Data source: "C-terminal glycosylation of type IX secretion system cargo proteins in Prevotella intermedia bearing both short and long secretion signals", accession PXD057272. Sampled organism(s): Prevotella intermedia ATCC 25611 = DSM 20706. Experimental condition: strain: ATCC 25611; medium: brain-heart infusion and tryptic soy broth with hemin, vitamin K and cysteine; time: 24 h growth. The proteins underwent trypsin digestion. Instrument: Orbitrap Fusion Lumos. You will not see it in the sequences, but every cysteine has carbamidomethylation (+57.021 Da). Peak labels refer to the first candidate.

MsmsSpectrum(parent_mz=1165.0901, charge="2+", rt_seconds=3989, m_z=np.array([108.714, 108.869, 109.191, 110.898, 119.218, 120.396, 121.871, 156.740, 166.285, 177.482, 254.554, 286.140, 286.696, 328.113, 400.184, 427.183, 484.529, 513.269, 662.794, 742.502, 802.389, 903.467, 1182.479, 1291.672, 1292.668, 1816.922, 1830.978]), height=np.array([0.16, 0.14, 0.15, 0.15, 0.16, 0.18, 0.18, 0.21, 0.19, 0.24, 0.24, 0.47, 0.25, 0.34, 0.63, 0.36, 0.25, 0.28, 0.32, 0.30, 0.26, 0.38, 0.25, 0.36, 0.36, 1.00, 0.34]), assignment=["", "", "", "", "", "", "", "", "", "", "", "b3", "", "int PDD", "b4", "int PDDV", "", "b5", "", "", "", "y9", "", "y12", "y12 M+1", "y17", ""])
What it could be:
  DGLNIPDDVVQFIAQTANGSVR	60%
Neutral mass: 2328.166 Da